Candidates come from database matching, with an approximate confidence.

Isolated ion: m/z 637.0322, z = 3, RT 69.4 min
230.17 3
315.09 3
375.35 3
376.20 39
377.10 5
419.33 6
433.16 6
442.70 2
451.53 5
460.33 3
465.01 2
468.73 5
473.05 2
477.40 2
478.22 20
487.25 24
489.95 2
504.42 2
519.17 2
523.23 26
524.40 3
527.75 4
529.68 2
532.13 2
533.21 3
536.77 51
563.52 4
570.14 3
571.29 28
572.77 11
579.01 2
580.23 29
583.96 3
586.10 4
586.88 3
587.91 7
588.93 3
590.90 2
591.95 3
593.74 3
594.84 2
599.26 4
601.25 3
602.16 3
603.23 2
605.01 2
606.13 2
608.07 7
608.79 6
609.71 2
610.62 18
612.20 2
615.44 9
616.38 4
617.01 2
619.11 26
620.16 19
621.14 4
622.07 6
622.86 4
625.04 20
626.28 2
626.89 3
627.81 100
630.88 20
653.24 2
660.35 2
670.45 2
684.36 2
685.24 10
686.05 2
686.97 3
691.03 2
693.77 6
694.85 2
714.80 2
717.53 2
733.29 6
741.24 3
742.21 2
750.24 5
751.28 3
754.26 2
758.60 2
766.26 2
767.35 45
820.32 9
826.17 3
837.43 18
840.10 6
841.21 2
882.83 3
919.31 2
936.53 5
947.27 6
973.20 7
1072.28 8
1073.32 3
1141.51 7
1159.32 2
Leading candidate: [TMT6plex]-DLTQNTAVSINFK[TMT6plex]
Chance of being right: 99%
Runners-up: none close
Modifications: a TMT 6/10/11-plex tag on the N-terminus and a TMT 6/10/11-plex tag on K13; Mass error: +1.3 ppm; Share of listed intensity explained: 57%; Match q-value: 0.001; Protein: 5'-3' exoribonuclease 2 (Xrn2, Q9DBR1); Location: 744-756; Stretches of unproven order: D1-A7, I10-N11
Matched peaks: y(1) = 376.20 | y(2) = 523.23 | y(5) = 837.43 | y(6) = 936.53 | y(6)^2+ = 468.73 | b(7)^2+ = 487.25 | b(8)^2+ = 536.77 | b(9)^2+ = 580.23 | b(11)^2+ = 693.77 | b(12)^2+ = 767.35 | y(5)-NH3 = 820.32 | b(7)-H2O^2+ = 478.22 | b(9)-H2O = 1141.51 | b(9)-H2O^2+ = 571.29 | b(10)-H2O^2+ = 627.81 | b(11)-H2O^2+ or b(11)-NH3^2+ = 685.24 | precursor-H2O^3+ = 630.88 | y(1) isotope = 377.10 | y(2) isotope = 524.40

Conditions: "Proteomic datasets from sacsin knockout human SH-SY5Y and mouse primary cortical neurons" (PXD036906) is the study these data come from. Sample source (organism): Mus musculus. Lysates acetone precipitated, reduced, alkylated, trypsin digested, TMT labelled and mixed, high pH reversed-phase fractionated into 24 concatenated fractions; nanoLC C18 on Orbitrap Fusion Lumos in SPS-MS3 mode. Protein cleavage by trypsin. For these spectra the fragmentation method was CID. Fragment m/z values are accurate only to about 0.5.